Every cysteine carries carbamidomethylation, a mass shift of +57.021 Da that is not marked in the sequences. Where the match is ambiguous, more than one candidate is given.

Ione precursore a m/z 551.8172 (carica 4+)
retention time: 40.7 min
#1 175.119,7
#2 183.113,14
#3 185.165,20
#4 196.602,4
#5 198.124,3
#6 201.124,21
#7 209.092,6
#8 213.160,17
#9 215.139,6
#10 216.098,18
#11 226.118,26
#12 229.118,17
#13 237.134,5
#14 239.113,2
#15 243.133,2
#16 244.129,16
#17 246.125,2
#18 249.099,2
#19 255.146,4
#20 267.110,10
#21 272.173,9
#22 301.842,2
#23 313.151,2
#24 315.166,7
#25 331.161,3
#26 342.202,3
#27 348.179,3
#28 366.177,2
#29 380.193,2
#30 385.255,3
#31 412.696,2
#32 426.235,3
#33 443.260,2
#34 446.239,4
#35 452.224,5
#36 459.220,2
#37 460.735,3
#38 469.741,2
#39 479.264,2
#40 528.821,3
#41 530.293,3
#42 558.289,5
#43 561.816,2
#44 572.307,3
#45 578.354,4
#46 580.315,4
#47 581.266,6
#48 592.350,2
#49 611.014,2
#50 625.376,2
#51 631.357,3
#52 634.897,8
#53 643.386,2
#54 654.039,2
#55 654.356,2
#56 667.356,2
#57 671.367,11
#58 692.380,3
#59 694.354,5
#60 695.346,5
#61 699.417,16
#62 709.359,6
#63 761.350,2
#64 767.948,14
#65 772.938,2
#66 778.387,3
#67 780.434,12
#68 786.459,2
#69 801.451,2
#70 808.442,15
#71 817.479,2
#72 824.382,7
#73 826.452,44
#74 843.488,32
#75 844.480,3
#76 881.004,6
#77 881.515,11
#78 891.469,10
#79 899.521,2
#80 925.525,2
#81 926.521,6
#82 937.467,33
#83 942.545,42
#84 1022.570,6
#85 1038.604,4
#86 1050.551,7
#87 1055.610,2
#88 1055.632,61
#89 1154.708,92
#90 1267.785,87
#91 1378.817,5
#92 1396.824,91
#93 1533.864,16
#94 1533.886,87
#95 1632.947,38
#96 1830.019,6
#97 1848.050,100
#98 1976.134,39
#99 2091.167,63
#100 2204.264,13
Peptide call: IDKSQVHEIVLVGGSTRIPR
Confidence: high, 99%
PTMs: none
Formula: C96H166N30O29
Theoretical neutral mass: 2203.2437 Da
Share of listed intensity explained: 83%
Backbone bonds with an ion: 16 of 19
Protein: Heat shock protein 70 (SMACR_08900, A0A8S8ZGZ7)
Residues: 324-343
Protein's organism: Sordaria macrospora
Precursor neutral mass: 2203.240 Da
Explained peaks: 175.119: y1; 185.165: int. IV-CO; 201.124: a2; 213.160: int. IV; 215.139: int. EI-CO; 216.098: int. SQ; 229.118: b2; 237.134: int. VH; 239.113: int. HE-CO; 243.133: int. EI; 244.129: int. DK; 249.099: int. HE-H2O; 255.146: y2-NH3; 267.110: int. HE; 272.173: y2; 313.151: int. DKS-H2O; 315.166: int. SQV; 331.161: int. DKS; 342.202: int. EIV; 366.177: int. VHE; 380.193: int. HEI; 385.255: y3; 426.235: b4-H2O; 443.260: int. KSQV; 452.224: int. SQVH; 459.220: int. DKSQ; 460.735: b8-NH3++; 479.264: int. VHEI; 572.307: b5; 625.376: y5-NH3; 654.356: b6-NH3; 671.367: b6; 772.938: b15-H2O++; 780.434: a7; 786.459: y7; 808.442: b7; 826.452: y8-NH3; 843.488: y8; 881.004: y16++; 925.525: y9-NH3; 937.467: b8; 942.545: y9; 1022.570: a9; 1038.604: y10-NH3; 1050.551: b9; 1055.632: y10; 1154.708: y11; 1267.785: y12; 1378.817: y13-H2O; 1396.824: y13; 1533.886: y14; 1632.947: y15; 1830.019: y17-H2O; 1848.050: y17; 1976.134: y18; 2091.167: y19; 2204.264: parent

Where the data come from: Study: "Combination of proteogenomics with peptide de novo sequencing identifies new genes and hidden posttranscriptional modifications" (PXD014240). Source species: Sordaria macrospora. Sample conditions: strain: R19027 (wild type); genotype: wild type; genome: PRJNA391581; material: mycelium; time: 7 days; medium: BMM liquid medium; method: trypsin digestion, pH 8. Proteins were proteolysed with trypsin.